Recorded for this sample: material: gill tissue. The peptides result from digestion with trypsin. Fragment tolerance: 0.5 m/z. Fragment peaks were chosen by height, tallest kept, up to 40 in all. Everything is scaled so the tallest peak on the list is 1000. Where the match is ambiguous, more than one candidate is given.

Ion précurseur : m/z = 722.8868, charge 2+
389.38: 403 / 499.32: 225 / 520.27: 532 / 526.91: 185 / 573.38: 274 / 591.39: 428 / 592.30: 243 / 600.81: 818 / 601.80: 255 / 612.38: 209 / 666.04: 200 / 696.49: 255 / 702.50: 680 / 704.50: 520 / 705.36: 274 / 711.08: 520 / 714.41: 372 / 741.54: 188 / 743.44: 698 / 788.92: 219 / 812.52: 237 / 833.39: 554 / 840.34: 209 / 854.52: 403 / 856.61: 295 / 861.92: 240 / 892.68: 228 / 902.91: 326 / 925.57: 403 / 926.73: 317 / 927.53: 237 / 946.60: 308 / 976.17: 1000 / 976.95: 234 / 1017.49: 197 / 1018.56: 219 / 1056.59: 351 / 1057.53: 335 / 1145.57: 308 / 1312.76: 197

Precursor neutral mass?
Applying (m/z − 1.00728) × 2 yields 1443.759 Da.

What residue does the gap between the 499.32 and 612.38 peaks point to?
Measured gap 113.06 versus residue mass 113.08: a match to leucine or isoleucine (L/I).

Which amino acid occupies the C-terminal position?
Residue: lysine (K).

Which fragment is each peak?
833.39 is y7, 520.27 is y4, 704.50 is y6, 591.39 is y5, 389.38 is y3, 854.52 is b7, 925.57 is b8, 1056.59 is b9, 946.60 is y8, 1145.57 is y10, 573.38 is y10++ or y5-H2O, 705.36 is y6 iso1, 499.32 is b4, 612.38 is b5, 1017.49 is y9, 741.54 is b6

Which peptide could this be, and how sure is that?
  LWQALEIAMNQK 0.99

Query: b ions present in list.
b4, b5, b6, b7, b8 and b9.

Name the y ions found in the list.
y3, y4, y5, y6, y7, y8, y9 and y10.